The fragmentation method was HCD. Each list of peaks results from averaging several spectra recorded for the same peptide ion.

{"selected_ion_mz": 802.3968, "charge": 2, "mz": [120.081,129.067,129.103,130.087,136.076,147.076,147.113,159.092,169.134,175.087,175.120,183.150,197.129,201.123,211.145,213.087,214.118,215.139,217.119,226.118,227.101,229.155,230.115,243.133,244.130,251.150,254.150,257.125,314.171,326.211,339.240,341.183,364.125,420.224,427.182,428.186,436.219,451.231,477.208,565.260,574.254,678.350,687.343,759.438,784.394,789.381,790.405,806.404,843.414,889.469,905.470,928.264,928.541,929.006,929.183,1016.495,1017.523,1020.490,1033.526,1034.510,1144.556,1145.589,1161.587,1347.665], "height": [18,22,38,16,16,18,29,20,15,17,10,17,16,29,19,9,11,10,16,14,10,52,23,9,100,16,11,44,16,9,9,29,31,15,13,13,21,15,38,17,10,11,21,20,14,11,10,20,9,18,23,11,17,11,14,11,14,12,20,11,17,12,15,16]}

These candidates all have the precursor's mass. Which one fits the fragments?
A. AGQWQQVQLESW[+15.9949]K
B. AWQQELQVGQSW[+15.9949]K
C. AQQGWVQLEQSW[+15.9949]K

Answer: A (AGQWQQVQLESW[+15.9949]K).

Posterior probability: 99%
Marked peaks:
mz,ion
147.113,y1
436.219,y3
565.260,y4
678.350,y5
806.404,y6
905.470,y7
1033.526,y8
1161.587,y9
1347.665,y10
129.067,b2
257.125,b3
129.103,y1-H2O
130.087,y1-NH3
789.381,y6-NH3
1016.495,y8-NH3
1144.556,y9-NH3
159.092,imm W